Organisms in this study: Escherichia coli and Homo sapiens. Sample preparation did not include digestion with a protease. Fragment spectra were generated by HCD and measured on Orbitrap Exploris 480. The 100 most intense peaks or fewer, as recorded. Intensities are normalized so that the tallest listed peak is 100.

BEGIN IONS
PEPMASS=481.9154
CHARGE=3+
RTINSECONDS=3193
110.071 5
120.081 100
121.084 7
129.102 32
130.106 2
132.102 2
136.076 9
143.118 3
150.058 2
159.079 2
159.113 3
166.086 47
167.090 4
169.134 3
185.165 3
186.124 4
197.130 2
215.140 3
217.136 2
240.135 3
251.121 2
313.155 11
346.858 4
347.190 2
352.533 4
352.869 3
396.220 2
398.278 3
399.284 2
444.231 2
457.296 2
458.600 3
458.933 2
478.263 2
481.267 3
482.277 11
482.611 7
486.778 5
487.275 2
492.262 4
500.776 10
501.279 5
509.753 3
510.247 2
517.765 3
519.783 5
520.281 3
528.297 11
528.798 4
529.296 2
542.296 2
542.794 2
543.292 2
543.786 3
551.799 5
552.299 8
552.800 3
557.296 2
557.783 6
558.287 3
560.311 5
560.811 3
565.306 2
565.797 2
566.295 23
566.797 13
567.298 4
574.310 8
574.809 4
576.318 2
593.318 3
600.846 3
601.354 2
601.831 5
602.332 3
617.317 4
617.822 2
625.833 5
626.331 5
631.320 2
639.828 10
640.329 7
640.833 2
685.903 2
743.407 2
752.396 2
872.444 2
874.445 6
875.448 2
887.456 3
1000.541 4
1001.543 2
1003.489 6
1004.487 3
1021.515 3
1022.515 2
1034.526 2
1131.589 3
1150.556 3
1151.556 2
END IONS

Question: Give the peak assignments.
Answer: 166.086 (y1+ +F), 313.155 (y2+ +F), 887.456 (b7+), 444.231 (b7++), 1000.541 (b8+ +L), 500.776 (b8++), 1131.589 (b9+ +M), 566.295 (b9++), 639.828 (b10++ +F), 240.135 (b2-H2O+), 492.262 (b8-NH3++), 557.296 (b9-H2O++), 557.783 (b9-NH3++), 631.320 (b10-NH3++), 501.279 (internal ESRK), 543.292 (internal RKEE), 120.081 (imm. F), 121.084 (imm. F isotope), 167.090 (y1+ isotope), 558.287 (b9-NH3++ isotope), 566.797 (b9++ isotope), 567.298 (b9++ 2nd isotope), 640.329 (b10++ isotope), 640.833 (b10++ 2nd isotope), 1001.543 (b8+ isotope)

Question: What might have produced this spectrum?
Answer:
* KESRKEELMFF - 0.99

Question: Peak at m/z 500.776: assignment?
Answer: At m/z 500.776: b8++, corresponding to the first 8 residues (KESRKEEL), charge 2+.